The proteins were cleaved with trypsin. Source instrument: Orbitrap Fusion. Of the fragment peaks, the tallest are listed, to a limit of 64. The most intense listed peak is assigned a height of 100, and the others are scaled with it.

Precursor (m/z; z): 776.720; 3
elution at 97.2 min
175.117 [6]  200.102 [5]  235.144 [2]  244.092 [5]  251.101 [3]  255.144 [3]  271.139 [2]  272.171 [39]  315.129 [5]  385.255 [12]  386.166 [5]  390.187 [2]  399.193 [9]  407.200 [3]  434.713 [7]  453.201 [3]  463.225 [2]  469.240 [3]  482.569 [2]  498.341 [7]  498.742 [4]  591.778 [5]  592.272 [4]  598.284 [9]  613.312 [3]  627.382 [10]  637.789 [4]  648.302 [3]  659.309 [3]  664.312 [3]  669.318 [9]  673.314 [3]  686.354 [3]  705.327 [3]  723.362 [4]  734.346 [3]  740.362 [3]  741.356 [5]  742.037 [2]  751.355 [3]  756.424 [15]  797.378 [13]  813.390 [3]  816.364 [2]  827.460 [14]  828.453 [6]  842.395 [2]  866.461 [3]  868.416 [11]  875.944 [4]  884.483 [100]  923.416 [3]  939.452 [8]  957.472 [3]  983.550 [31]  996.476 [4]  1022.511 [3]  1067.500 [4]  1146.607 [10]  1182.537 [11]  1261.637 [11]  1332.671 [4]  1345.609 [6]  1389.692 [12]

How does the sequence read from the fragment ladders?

Precursor record: m/z 776.720 | charge 3+ | neutral mass 2327.138 Da.

y ladder, starting at 19.018 for water plus a proton, read from the C-terminus:
y1 175.117: +156.099 = R
y2 272.171: +97.054 = P
y3 385.255: +113.084 = L/I
y4 498.341: +113.086 = L/I
y5 627.382: +129.041 = E
y6 756.424: +129.042 = E
y7 827.460: +71.036 = A
y8 884.483: +57.023 = G
y9 983.550: +99.067 = V
y10 1146.607: +163.057 = Y
y11 1261.637: +115.030 = D
y12 1332.671: +71.034 = A
y13 1389.692: +57.021 = G
From the final y ion to the full peptide (MH+): 938.45 = an open gap

b ions: N-terminus first, starting mass one proton (1.007):
b? 469.240: +468.233 = an open gap
b? 598.284: +129.044 = E
b? 669.318: +71.034 = A
b? 797.378: +128.060 = Q
b? 868.416: +71.038 = A
b? 939.452: +71.036 = A
b? 996.476: +57.024 = G
b? 1067.500: +71.024 = A
b? 1182.537: +115.037 = D
b? 1345.609: +163.072 = Y

The steps fix (468.233 Da)EAQAAGADYVGAEELLPR, where a mass stands for residues that they leave open. L stands for leucine or isoleucine, which have the same mass.

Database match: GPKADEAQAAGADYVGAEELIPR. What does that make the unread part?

GPKAD weighs 468.233, for the gap of 468.233.
Its calculated mass is 2327.139 Da, and the precursor gives 2327.138.

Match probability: 99%
Peak labels: y1 175.12, internal AQ 200.10, internal GAD 244.09, y2-17 255.14, internal AQA 271.14, y2 272.17, internal AGAD 315.13, y3 385.26, b8-18^2 390.19, b8^2 399.19, b9^2 434.71, b5 469.24, y4 498.34, b11^2 498.74, b13^2 591.78, b6 598.28, y5 627.38, b7 669.32, y13-18^2 686.35, b16^2 751.36, y6 756.42, b8 797.38, y7 827.46, y8-18 866.46, b9 868.42, y8 884.48, b10 939.45, y9 983.55, b11 996.48, b12 1067.50, y10 1146.61, b13 1182.54, y11 1261.64, y12 1332.67, b14 1345.61, y13 1389.69